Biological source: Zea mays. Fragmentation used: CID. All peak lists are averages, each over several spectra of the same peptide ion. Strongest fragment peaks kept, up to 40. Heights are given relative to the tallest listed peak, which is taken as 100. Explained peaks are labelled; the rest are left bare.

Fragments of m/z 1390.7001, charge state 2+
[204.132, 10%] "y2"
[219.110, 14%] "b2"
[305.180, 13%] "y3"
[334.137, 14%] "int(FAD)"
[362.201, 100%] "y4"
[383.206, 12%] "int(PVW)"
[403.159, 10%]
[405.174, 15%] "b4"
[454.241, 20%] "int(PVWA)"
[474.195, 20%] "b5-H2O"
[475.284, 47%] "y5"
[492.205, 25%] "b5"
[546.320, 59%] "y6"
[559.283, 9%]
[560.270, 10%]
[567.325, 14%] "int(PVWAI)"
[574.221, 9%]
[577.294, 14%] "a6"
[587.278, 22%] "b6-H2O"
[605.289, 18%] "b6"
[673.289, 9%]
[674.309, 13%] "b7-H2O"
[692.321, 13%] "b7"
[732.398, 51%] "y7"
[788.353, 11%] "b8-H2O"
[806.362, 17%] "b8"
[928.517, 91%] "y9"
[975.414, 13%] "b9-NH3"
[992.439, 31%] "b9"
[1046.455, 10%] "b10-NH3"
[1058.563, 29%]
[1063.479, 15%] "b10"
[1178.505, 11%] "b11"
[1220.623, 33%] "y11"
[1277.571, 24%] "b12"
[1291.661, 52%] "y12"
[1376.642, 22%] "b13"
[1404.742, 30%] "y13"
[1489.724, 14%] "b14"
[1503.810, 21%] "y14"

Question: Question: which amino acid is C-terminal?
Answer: Lysine, i.e. K.

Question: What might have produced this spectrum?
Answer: AFADSISNWADVVIAYEPVWAIGTGK (99%)